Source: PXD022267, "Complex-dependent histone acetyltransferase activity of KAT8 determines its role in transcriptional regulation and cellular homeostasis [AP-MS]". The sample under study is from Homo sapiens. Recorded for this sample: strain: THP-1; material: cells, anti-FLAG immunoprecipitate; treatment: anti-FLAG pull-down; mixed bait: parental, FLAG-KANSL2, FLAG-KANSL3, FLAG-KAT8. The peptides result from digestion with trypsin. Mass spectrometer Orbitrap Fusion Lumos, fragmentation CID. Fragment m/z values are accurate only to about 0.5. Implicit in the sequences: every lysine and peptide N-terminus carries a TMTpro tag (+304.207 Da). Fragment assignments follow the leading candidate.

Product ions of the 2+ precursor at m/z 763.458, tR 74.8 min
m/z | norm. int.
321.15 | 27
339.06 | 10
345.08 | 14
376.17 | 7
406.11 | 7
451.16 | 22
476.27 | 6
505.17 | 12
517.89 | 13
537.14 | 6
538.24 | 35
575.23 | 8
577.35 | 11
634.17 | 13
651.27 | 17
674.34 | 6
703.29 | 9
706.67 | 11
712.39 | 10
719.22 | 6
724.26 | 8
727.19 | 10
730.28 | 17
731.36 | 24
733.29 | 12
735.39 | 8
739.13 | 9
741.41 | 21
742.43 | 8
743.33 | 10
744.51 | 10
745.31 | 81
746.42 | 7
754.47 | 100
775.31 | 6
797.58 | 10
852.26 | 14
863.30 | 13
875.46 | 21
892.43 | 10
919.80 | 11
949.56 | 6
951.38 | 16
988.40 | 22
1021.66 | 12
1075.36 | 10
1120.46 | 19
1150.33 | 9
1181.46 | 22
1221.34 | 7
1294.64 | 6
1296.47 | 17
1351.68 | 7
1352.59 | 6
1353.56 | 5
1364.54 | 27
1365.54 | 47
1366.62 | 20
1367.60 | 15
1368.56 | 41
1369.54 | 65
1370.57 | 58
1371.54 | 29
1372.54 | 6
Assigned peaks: y1 +K at 451.16; y2 +S at 538.24; y3 +L at 651.27; y5 +QL at 892.43; b1 +A at 376.17; b2 +E at 505.17; b3 +E at 634.17; b6 +QLL at 988.40; b7 +S at 1075.36; b4-NH3 at 745.31; y5-NH3 or b5 at 875.46; precursor-H2O^2 at 754.47
Rank 1: AEEQLLSK (confidence 95%)
Molecular formula: C55[13C]14H118N12[15N]4O21; Calculated mass: 1524.9009 Da; Matched intensity: 31%; Cleavages seen: 6 of 7; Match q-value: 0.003; Protein match: Microspherule protein 1 (MCRS1, Q96EZ8); Taxon: Homo sapiens; Neutral mass: 1524.901 Da